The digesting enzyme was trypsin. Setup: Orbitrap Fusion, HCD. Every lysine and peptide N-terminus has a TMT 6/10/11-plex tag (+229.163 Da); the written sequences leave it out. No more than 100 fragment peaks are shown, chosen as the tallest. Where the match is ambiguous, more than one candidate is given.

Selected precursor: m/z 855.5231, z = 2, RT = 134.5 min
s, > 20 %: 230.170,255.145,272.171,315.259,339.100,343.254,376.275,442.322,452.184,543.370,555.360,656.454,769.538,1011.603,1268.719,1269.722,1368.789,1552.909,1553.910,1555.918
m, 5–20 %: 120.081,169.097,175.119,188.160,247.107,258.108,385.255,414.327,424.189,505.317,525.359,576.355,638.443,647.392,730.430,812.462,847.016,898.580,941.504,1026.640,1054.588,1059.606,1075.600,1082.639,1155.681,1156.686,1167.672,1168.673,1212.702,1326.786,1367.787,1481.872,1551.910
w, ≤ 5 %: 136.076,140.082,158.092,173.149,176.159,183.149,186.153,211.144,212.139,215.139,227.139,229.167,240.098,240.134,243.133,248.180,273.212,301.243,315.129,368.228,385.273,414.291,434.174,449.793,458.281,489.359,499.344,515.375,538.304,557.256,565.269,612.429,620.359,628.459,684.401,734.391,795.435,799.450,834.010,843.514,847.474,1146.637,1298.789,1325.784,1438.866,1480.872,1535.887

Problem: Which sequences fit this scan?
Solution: LVTLLEQEGIIPR
Confidence in the match: near certain

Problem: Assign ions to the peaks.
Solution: 158.09 y1-NH3 | 175.12 y1 | 183.15 internal-IP-CO | 211.14 internal-IP | 215.14 internal-TL | 230.17 whole tag | 240.10 internal-EQ-H2O | 243.13 internal-LE | 255.15 y2-NH3 | 258.11 internal-EQ | 272.17 y2 | 315.13 internal-QEG | 315.26 a1 | 343.25 b1 | 368.23 y3-NH3 | 385.26 y3 | 414.33 a2 | 442.32 b2 | 515.38 a3 | 525.36 b3-H2O | 543.37 b3 | 555.36 y5 | 628.46 a4 | 638.44 b4-H2O | 656.45 b4 | 684.40 y6 | 769.54 b5 | 795.44 y7-NH3 | 812.46 y7 | 847.02 precursor-NH3 2+ | 898.58 b6 | 941.50 y8 | 1026.64 b7 | 1054.59 y9 | 1155.68 b8 | 1156.69 b8 iso1 | 1167.67 y10 | 1168.67 y10 iso1 | 1212.70 b9 | 1268.72 y11 | 1269.72 y11 iso1 | 1325.78 b10 | 1367.79 y12 | 1438.87 b11

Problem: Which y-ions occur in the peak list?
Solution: y1, y2, y3, y5, y6, y7, y8, y9, y10, y11 and y12.

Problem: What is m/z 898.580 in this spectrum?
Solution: m/z 898.580 represents b6, namely the first 6 residues (LVTLLE), charge 1+.

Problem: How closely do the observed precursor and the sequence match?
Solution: The calculated m/z equals 855.5218; accordingly, the error equals +1.5 ppm.

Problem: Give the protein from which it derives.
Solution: RE15281p (Papss-RD, C9QP52), residues 293 to 305 (other genes whose proteins hold it: 1).